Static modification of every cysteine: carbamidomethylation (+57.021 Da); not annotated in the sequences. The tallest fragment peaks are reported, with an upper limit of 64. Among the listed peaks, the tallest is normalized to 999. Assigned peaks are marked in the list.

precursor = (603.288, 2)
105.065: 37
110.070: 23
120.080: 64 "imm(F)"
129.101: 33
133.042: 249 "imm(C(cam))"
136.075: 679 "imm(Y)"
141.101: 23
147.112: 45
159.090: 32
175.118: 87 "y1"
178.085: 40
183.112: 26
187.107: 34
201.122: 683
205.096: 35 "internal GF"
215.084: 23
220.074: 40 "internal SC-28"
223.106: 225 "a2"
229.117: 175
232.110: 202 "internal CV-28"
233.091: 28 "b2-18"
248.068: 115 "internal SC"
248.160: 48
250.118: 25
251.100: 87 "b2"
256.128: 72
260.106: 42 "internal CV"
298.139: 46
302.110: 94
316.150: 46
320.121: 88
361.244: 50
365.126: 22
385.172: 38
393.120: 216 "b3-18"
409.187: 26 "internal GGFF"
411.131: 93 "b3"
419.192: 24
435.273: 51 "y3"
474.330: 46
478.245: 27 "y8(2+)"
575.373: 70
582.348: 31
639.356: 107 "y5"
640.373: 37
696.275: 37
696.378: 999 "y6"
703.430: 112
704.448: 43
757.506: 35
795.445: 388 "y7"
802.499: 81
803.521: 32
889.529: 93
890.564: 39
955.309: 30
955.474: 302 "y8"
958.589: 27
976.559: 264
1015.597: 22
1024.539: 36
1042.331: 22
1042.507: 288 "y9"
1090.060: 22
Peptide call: YSCVGGFFLR - 99%
Modifications: only the fixed ones; Molecular formula: C56H80N14O14S; Backbone bonds with an ion: 7 of 9; Source protein: Sushi, von Willebrand factor type A, EGF and pentraxin domain-containing protein 1 (SVEP1, Q4LDE5); Position in protein: 2406-2415; Protein's organism: Homo sapiens; Measured neutral mass: 1204.561 Da; Order not shown by the fragments: G6-F7, F8-L9

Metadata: The sample derives from Homo sapiens. Digestion protease: trypsin. Fragmentation was carried out by HCD.